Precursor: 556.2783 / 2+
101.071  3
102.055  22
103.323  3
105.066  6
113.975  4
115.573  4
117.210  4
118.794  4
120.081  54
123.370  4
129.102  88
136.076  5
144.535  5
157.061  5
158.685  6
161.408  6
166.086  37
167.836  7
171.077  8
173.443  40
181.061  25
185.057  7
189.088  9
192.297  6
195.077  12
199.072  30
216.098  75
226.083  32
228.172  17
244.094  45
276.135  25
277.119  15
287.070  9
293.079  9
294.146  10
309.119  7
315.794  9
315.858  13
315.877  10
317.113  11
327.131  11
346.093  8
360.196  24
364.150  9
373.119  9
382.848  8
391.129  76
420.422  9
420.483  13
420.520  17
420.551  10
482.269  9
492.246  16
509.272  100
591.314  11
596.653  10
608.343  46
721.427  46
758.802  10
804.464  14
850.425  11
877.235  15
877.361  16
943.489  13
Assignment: NEM[+15.9949]LVKSQF
ID confidence: very strong
Modified residues: oxidation on M3
Molecular formula: C48H78N12O16S
Precursor mass error: +3.7 ppm
Source protein: Polyamine-transporting ATPase 13A3 (ATP13A3, Q9H7F0)
Residues: 530-538
Organism: Homo sapiens
Ion assignments: imm. Q = 101.071; imm. E = 102.055; imm. F = 120.081; y1 = 166.086; a2 = 216.098; b2-H2O = 226.083; internal VK = 228.172; b2 = 244.094; y2-H2O = 276.135; y2-NH3 = 277.119; y2 = 294.146; b3-CH4SO = 327.131; internal M[+15.9949]LV = 360.196; y3-NH3 = 364.150; b3-H2O = 373.119; b3 = 391.129; y4-NH3 = 492.246; y4 = 509.272; y5-NH3 = 591.314; y5 = 608.343; y6 = 721.427; y7-CH4SO = 804.464

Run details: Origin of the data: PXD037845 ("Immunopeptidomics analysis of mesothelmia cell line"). The biological material was derived from Homo sapiens. The spectra come from peptides that were not subjected to protease digestion. The data come from Orbitrap Fusion.